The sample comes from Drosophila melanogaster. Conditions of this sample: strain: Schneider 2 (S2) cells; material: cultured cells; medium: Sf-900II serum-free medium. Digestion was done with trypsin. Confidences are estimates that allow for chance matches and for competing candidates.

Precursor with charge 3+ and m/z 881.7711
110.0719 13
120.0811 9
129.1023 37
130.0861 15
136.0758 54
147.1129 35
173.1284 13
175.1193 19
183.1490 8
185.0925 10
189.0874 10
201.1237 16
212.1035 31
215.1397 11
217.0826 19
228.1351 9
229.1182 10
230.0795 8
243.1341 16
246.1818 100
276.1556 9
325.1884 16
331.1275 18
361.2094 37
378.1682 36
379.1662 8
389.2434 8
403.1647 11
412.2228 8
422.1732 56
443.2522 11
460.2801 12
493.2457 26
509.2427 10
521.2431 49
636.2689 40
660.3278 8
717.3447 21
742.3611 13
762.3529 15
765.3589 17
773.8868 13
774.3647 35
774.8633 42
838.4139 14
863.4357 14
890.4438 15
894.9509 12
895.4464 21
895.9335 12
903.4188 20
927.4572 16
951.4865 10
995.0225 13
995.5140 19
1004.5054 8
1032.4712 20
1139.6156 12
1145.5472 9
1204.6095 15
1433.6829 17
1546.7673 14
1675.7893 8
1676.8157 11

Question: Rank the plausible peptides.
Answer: TDNPNLSIIEINDNSIKEEDLEK
Confidence in the match: 99%
Competing matches: none

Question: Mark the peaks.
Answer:
129.1023,y1-H2O
130.0861,y1-NH3
147.1129,y1
189.0874,a2
217.0826,b2
276.1556,y2
325.1884,internal PNL
331.1275,b3
389.2434,y3
412.2228,internal PNLS
443.2522,internal SIIE
660.3278,y11++
717.3447,y12++
762.3529,y6
765.3589,y13-NH3++
773.8868,y13++
838.4139,y14++
890.4438,y7
894.9509,y15++
895.4464,y15++ isotope
951.4865,y16++
995.0225,y17++
1204.6095,y10
1433.6829,y12
1546.7673,y13
1675.7893,y14

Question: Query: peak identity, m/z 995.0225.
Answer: Assignment for m/z 995.0225: y17++, i.e. the last 17 residues (SIIEINDNSIKEEDLEK), charge 2+.

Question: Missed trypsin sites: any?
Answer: 1, namely after K17.

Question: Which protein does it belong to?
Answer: RE12073p (Trabd, Q9VG01), residues 128 to 150.